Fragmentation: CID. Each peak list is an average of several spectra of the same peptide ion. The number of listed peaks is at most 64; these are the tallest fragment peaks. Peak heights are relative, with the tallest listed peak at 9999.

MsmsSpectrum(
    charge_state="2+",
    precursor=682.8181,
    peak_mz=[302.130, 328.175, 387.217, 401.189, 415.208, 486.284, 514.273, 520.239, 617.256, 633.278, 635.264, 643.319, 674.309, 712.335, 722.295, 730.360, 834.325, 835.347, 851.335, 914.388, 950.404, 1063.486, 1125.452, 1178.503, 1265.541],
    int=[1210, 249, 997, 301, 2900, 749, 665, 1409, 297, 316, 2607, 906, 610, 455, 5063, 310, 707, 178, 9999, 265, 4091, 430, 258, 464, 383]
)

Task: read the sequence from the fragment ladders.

The precursor has m/z 682.8181 and charge 2+, which gives a neutral mass of 1363.622 Da.

Beginning at water plus a proton (19.018), read the y ions from the C-terminus:
y 520.239: +501.221 = an unread stretch
y 635.264: +115.025 = possibly D
y 722.295: +87.031 = S
y 851.335: +129.040 = E
y 950.404: +99.069 = V
y 1063.486: +113.082 = L/I
y 1178.503: +115.017 = D
y 1265.541: +87.038 = S
The gap from the last y ion to the whole peptide (MH+) is 99.09, which corresponds to V

b-ion ladder, read starting at the N-terminus, from a single proton (1.007):
b 302.130: +301.123 = a gap that could be D + W
b 415.208: +113.078 = L/I
b 643.319: +228.111 = a gap that could be D + L/I, or E + V, or M + P

What the steps support is VSDLVES[gap 115.025][gap 501.221]; they leave the rest open. Any L could be I.

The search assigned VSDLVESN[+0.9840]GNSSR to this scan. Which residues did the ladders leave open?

115.025: N[+0.9840], 115.027 by calculation
501.221: GNSSR, 501.230 by calculation
The peptide's calculated mass is 1363.622 Da.

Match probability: 0.99
Peak assignments: 302.13 -> b3, 387.22 -> a4, 415.21 -> b4, 520.24 -> y5, 617.26 -> y6-H2O, 633.28 -> y12++, 635.26 -> y6, 643.32 -> b6, 712.34 -> b7-H2O, 722.30 -> y7, 851.34 -> y8, 950.40 -> y9, 1063.49 -> y10, 1178.50 -> y11, 1265.54 -> y12